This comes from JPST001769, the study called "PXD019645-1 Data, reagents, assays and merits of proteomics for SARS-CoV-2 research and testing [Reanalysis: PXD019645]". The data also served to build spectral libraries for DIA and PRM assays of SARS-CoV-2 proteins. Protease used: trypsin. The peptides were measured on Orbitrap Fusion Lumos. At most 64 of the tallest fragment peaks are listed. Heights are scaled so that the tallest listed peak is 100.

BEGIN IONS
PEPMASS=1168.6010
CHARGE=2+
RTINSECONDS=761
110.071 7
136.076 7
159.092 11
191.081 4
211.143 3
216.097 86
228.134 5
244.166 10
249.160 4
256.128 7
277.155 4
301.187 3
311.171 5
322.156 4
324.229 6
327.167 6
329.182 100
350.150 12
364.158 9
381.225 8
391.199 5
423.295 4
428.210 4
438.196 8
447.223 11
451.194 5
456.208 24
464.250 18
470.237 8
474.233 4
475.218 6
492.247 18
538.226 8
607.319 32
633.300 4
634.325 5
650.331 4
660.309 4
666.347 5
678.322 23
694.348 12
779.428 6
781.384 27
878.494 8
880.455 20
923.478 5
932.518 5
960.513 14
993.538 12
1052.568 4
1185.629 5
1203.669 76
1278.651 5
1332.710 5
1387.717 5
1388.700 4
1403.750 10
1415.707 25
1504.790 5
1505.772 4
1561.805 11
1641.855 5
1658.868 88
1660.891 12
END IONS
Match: TNLYWPGTAEPLLVSSPEHPK
How sure: 0.99
Mods: none | Molecular formula: C108H162N26O32 | Precursor error: +1.1 ppm | Explained intensity: 82% | Bond coverage: 16 of 20 | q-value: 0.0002 | Neutral mass: 2335.187 Da | Residues whose order the peaks leave open: T1-N2, P11-L12, P17-E18, P20-K21
Explained peaks: 110.071: Imm-H | 136.076: Imm-Y | 159.092: Imm-W | 211.143: internal-PL | 216.097: b2+ | 228.134: internal-NL | 244.166: y2+ | 249.160: internal-LY-CO | 256.128: internal-PGT | 277.155: internal-LY | 301.187: a3+ | 311.171: b3-H2O+ | 322.156: internal-YW-CO | 324.229: internal-PLL | 327.167: internal-PGTA | 329.182: b3+ | 350.150: internal-YW | 364.158: internal-PEH | 381.225: y3+ | 391.199: internal-NLY | 423.295: internal-PLLV | 451.194: internal-SPEH | 456.208: internal-PGTAE | 464.250: a4+ | 474.233: b4-H2O+ | 475.218: b4-NH3+ | 492.247: b4+ | 607.319: y5+ | 650.331: a5+ | 660.309: b5-H2O+ | 678.322: b5+ | 694.348: y6+ | 781.384: y7+ | 880.455: y8+ | 993.538: y9+ | 1203.669: y11+ | 1332.710: y12+ | 1403.750: y13+ | 1504.790: y14+ | 1561.805: y15+ | 1641.855: y16-NH3+ | 1658.868: y16+